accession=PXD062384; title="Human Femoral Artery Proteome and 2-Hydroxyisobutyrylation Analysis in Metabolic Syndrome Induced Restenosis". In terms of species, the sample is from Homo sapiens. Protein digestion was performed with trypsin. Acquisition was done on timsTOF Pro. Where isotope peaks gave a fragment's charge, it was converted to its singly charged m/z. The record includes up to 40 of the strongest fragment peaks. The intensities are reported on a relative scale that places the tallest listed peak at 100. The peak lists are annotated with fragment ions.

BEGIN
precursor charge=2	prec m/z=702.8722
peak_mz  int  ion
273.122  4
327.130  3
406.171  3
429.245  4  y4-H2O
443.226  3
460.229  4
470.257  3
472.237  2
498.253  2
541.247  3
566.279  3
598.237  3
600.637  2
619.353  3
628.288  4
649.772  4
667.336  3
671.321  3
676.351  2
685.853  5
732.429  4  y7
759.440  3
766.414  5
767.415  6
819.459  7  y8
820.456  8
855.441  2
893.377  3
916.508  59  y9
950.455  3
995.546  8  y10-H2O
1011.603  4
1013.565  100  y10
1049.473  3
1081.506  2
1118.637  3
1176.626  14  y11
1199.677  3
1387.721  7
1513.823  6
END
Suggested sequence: IDYPPSSVVQATK (probable, 90%)
Formula: C63H101N15O21
Error: +0.1 ppm
Protein: Inter-alpha-trypsin inhibitor heavy chain H5 (ITIH5, Q86UX2)
Organism: Homo sapiens
Measured neutral mass: 1403.730 Da
Residues the ladder does not order: I1-D2, S7-K13